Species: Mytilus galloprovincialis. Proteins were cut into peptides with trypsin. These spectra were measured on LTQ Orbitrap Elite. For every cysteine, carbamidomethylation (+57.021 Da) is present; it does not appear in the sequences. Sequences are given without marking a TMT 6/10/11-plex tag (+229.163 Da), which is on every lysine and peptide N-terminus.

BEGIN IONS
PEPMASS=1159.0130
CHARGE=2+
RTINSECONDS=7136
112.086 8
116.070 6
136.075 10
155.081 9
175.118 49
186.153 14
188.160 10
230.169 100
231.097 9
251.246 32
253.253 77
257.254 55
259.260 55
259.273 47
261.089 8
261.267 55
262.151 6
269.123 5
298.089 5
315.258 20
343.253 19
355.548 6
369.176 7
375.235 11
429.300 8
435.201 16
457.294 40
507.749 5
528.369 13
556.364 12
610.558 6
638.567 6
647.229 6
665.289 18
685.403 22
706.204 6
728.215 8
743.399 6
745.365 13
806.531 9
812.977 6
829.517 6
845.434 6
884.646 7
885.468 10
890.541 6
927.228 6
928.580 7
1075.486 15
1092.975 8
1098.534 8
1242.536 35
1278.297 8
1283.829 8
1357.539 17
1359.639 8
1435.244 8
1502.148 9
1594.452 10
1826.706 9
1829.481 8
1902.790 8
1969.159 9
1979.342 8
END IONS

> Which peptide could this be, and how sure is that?
LNVECDDNNSYVTEMER
ID confidence: 99%
Other candidates: none

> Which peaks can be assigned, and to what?
175.118 [y1+] | 435.201 [y3+] | 665.289 [y5+] | 1242.536 [y10+] | 343.253 [b1+] | 457.294 [b2+] | 556.364 [b3+] | 685.403 [b4+] | 845.434 [b5+] | 1075.486 [b7+] | 315.258 [a1+] | 429.300 [a2+] | 528.369 [a3+] | 112.086 [imm R-NH3] | 136.075 [imm Y] | 230.169 [intact tag]

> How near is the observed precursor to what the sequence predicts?
Calc. m/z 1159.0173, error -3.7 ppm.

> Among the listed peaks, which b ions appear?
b1, b2, b3, b4, b5 and b7.

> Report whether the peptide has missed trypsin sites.
None were missed.

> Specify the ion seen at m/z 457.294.
Ion b2+ is the peak at m/z 457.294: the first 2 residues (LN), charge 1+.